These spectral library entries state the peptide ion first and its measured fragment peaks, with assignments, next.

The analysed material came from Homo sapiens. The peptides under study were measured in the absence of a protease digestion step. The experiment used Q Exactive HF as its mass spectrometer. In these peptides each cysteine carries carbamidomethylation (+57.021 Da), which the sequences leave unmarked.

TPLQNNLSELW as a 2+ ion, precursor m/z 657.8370
#1 101.0715 4 <immonium Q>
#2 102.0556 6 <immonium E>
#3 110.0719 8
#4 120.0813 15
#5 129.1027 11
#6 130.7917 8
#7 130.8037 4
#8 136.0762 11
#9 143.1184 4
#10 146.0603 4
#11 157.1341 5
#12 159.0920 16 <immonium W>
#13 171.1132 6 <a2>
#14 185.1288 10
#15 188.0711 73
#16 197.1290 4
#17 199.0718 3
#18 199.1811 4
#19 201.1239 4
#20 205.0977 51 <y1>
#21 207.1245 8
#22 213.1604 6
#23 217.0825 4
#24 223.1558 5
#25 233.1652 5
#26 242.1504 53
#27 253.1912 3
#28 265.1648 7
#29 270.1819 3
#30 284.1978 6 <a3>
#31 296.1976 4
#32 304.1660 18
#33 310.2132 6
#34 313.2244 4
#35 318.1814 15 <y2>
#36 320.2092 12
#37 327.2396 18
#38 339.2040 5 <internal PLQ>
#39 341.2188 39
#40 355.2346 63
#41 382.2092 4
#42 409.2819 14
#43 426.3081 40
#44 440.2503 3 <b4>
#45 454.3029 34
#46 469.2312 5
#47 544.2526 15
#48 545.2552 71
#49 572.2475 23
#50 573.2503 100
#51 640.3329 4
#52 663.3474 4
#53 668.3371 12 <b6>
#54 680.3736 5 <internal PLQNNL>
#55 763.4136 3 <b7-H2O>
#56 764.3993 5 <b7-NH3>
#57 781.4243 13 <b7>
#58 850.4415 19 <b8-H2O>
#59 868.4531 4 <b8>
#60 962.4568 4
#61 979.4825 9 <b9-H2O>
#62 980.4758 10 <b9-NH3>
#63 997.4977 25 <b9>
#64 1110.5795 7 <b10>
Probability correct: 99%

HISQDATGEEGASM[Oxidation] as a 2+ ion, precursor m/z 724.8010
#1 102.0554 4 <immonium E>
#2 105.0339 2
#3 123.0809 2
#4 129.1025 2
#5 130.7056 7
#6 130.7184 7
#7 130.7316 21
#8 130.7426 9
#9 149.0271 3
#10 154.0499 2
#11 166.0535 58 <y1>
#12 171.0767 4
#13 187.0714 5 <internal DA>
#14 189.0873 15 <y2-CH4SO>
#15 211.7901 2
#16 211.8101 2
#17 219.1355 9
#18 223.1559 10 <a2>
#19 235.0744 11 <y2-H2O>
#20 251.1507 14 <b2>
#21 253.0855 100 <y2>
#22 299.0623 2
#23 306.1119 4 <y3-H2O>
#24 324.1224 10 <y3>
#25 363.1332 8 <y4-H2O>
#26 381.1440 9 <y4>
#27 466.2401 4 <b4>
#28 492.1767 7 <y5-H2O>
#29 510.1867 8 <y5>
#30 522.9455 2
#31 534.7323 2 <b10 2+>
#32 569.1706 2
#33 581.2677 10 <b5>
#34 634.6205 2
#35 636.2228 2
#36 652.3037 21 <b6>
#37 674.3139 2
#38 678.2401 3 <y7-H2O>
#39 683.7976 3
#40 696.2506 2 <y7>
#41 703.4977 2
#42 707.2924 4
#43 720.1747 2
#44 735.3425 9 <b7-H2O>
#45 743.0793 2
#46 753.3536 20 <b7>
#47 792.3609 2 <b8-H2O>
#48 797.2957 2 <y8>
#49 810.3752 7 <b8>
#50 843.3948 2
#51 887.4551 3
#52 921.3963 2
#53 939.4152 35 <b9>
#54 1068.4624 34 <b10>
#55 1125.4788 41 <b11>
#56 1168.5198 17 <a12>
#57 1178.5061 17 <b12-H2O>
#58 1196.5186 88 <b12>
#59 1206.1959 2
#60 1265.5332 18 <b13-H2O>
#61 1283.5505 24 <b13>
#62 1334.5867 2
#63 1430.5839 16
#64 1448.6697 48
Probability correct: 99%